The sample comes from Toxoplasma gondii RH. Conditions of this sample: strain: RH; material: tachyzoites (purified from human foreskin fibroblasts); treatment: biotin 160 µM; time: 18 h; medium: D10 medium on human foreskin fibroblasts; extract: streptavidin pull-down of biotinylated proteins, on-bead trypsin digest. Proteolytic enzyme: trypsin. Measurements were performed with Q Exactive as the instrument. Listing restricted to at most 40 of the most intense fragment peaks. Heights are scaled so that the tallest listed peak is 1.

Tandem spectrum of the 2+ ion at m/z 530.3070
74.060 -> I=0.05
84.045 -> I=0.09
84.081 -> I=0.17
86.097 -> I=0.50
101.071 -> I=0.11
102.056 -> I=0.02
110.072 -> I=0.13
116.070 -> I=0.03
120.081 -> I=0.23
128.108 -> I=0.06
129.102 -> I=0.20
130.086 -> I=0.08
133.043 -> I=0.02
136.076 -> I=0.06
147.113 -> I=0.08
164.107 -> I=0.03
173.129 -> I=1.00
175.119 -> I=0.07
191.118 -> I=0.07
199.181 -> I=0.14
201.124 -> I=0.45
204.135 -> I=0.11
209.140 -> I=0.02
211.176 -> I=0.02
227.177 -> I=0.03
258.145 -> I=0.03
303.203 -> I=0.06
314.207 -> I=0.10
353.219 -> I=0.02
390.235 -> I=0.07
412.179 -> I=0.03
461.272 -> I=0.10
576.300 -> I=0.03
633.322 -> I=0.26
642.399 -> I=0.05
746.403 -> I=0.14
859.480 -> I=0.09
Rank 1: TVLLGDASVGK [confident]
Modified residues: none | Formula: C46H82N12O16 | Precursor error: +2.1 ppm | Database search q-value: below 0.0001 | Source protein: Putative Ras-related protein Rab-5C (BN1205_070135, A0A125YVT5) | Stretches of unproven order: T1-V2
Peak annotations:
a1: 74.06
imm(K-NH3): 84.08
imm(L/I): 86.10
y1-H2O: 129.10
y1-NH3: 130.09
y1: 147.11
a2: 173.13
int. LL-CO: 199.18
b2: 201.12
y2: 204.14
int. LL: 227.18
int. ASV: 258.15
y3: 303.20
b3: 314.21
y4: 390.24
y5: 461.27
y6: 576.30
y7: 633.32
y8: 746.40